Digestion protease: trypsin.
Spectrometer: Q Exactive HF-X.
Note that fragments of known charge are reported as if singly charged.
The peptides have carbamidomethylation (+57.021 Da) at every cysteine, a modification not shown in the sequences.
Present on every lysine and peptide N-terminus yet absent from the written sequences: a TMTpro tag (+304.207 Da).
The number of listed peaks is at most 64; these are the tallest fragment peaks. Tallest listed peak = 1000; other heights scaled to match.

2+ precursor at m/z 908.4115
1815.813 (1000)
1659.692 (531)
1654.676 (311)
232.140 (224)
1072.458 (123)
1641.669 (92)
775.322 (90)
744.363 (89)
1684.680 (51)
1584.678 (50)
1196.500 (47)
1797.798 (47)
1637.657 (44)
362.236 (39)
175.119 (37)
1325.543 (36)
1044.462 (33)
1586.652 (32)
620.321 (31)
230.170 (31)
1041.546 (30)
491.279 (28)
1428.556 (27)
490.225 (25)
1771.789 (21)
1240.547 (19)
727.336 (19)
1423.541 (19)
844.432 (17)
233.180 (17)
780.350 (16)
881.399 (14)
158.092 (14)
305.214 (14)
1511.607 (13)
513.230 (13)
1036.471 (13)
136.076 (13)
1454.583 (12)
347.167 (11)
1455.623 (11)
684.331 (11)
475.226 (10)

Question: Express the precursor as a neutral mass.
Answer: Subtract 1.00728 from the m/z and multiply the result by 2: 1814.808 Da.

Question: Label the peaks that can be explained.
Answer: 175.119 y1 +R | 232.140 y2 +G | 347.167 y3 +D | 475.226 y4 +Q | 744.363 y7 +PAT | 1036.471 y9 +EY | 1196.500 y10 +C | 1325.543 y11 +E | 1454.583 y12 +E | 362.236 b1 +G | 491.279 b2 +E | 620.321 b3 +E | 780.350 b4 +C | 1072.458 b6 +EY | 1240.547 b8 +PA | 1584.678 b11 +TQD | 158.092 y1-NH3 | 727.336 y7-NH3 | 1044.462 a6 | 1815.813 prec | 513.230 int. PATQD | 136.076 Imm-Y | 305.214 tag ion

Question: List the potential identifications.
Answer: GEECEYPATQDGR
Match confidence: very high, 99%
Lower-ranked matches: none found

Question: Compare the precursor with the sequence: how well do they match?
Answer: Theoretical m/z = 908.4106, thus error = +1.0 ppm.

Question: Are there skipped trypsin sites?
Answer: Count: 0.

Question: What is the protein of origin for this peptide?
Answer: Methionine aminopeptidase 2 (METAP2, A0A9F2PMA7), residues 135 to 147.